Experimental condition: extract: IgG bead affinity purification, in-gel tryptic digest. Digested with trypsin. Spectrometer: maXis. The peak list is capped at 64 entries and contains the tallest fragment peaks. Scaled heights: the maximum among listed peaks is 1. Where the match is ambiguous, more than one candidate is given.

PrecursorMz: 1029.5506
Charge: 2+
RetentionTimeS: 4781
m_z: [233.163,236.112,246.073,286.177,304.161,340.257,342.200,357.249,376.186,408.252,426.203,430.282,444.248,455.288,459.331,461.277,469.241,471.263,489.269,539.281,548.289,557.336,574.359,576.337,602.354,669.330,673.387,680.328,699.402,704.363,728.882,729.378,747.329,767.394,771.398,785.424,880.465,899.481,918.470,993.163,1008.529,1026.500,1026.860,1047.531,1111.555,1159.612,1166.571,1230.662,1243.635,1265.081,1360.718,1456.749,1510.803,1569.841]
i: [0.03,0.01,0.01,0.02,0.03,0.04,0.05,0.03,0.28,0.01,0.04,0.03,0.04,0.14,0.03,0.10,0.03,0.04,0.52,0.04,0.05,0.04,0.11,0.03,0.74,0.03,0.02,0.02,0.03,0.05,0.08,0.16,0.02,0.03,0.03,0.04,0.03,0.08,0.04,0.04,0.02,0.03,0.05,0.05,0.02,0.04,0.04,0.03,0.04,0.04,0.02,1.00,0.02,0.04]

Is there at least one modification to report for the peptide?
No.

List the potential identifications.
LFDLLPEAIQEQLMLER 0.99

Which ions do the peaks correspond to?
233.163 (a2+), 304.161 (y2+), 342.200 (int DLL), 376.186 (b3+), 461.277 (a4+), 471.263 (b4-H2O+), 489.269 (b4+), 539.281 (int PEAIQ), 548.289 (y4+), 574.359 (a5+), 602.354 (b5+), 699.402 (b6+), 728.882 (y12++), 785.424 (y13++), 899.481 (b8+), 918.470 (y7+), 1159.612 (y9+), 1230.662 (y10+), 1456.749 (y12+), 1510.803 (b13+), 1569.841 (y13+)

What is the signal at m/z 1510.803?
It is b13+ at m/z 1510.803: the first 13 residues (LFDLLPEAIQEQL), charge 1+.

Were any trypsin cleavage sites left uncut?
No missed sites.